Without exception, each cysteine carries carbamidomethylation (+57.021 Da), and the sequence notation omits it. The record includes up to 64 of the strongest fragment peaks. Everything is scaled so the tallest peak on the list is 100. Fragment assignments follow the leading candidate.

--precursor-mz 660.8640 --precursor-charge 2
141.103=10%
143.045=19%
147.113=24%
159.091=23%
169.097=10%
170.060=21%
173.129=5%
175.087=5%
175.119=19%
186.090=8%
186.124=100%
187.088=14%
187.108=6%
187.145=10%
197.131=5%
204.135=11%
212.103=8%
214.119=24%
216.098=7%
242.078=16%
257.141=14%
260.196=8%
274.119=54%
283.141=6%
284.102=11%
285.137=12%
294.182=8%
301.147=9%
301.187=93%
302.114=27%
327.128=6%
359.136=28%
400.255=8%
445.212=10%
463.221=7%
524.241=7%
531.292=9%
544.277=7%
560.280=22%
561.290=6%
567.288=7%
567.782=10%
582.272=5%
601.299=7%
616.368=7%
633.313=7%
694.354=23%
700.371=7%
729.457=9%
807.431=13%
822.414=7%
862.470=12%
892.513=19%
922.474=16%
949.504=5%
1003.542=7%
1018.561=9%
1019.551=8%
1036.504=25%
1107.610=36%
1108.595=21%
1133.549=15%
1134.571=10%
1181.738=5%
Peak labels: y1 147.113; a2 186.124; b2 214.119; y2 260.196; b3-H2O 283.141; b3 301.147; y5 616.368; y6 729.457; y7 892.513; y8-NH3 1003.542; y9 1107.610
Peptide call: NVSQYLENLLK
Posterior probability: 0.99
Chemical formula: C59H97N15O19 | Precursor mass error: +3.7 ppm | Explained intensity: 25%
Likely co-fragmented peptide: DWGVDVFTVPGK (2+), giving y2 204.135; y3 301.187; b2 302.114; b3 359.136; y4 400.255; y8 862.470; y10 1018.561

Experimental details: Conditions of this sample: organism: Plasmodium falciparum; strain: NF54; extract: streptavidin pull-down of biotinylated proteins; method: nanoLC-MS/MS Orbitrap Exploris 480 DDA positive mode. The digestion used trypsin. These are HCD spectra.